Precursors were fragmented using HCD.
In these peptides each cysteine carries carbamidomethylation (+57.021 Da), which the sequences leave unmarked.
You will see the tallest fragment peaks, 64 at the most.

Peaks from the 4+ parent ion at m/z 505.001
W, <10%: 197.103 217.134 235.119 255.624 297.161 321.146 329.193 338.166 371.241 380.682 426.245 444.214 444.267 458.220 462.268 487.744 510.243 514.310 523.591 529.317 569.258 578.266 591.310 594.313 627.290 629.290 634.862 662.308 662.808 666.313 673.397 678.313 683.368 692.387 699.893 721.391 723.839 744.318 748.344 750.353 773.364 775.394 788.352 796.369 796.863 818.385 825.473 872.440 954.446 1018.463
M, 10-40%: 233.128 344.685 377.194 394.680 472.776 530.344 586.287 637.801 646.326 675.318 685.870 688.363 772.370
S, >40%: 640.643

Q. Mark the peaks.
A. 329.19: y3 | 426.25: y4 | 646.33: y6 | 818.39: y8 | 487.74: y9++ | 675.32: y12++ | 723.84: y13++ | 772.37: y14++ | 586.29: y16+++ | 640.64: y17+++ | 796.37: b14++ | 666.31: y12-H2O++ | 233.13: a2 | 377.19: int. YGR

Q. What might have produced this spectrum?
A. {"PYGRPPPYDRGDYGPPGR": "99%"}

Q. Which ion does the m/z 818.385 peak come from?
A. The signal at m/z 818.385 corresponds to y8, namely the last 8 residues (GDYGPPGR), charge 1+.

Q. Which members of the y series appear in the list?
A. y3, y4, y6, y8, y9, y12, y13, y14, y16 and y17.

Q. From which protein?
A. Cleavage and polyadenylation specificity factor subunit 6 (CPSF6, Q16630), residues 383 to 400.

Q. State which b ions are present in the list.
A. b14.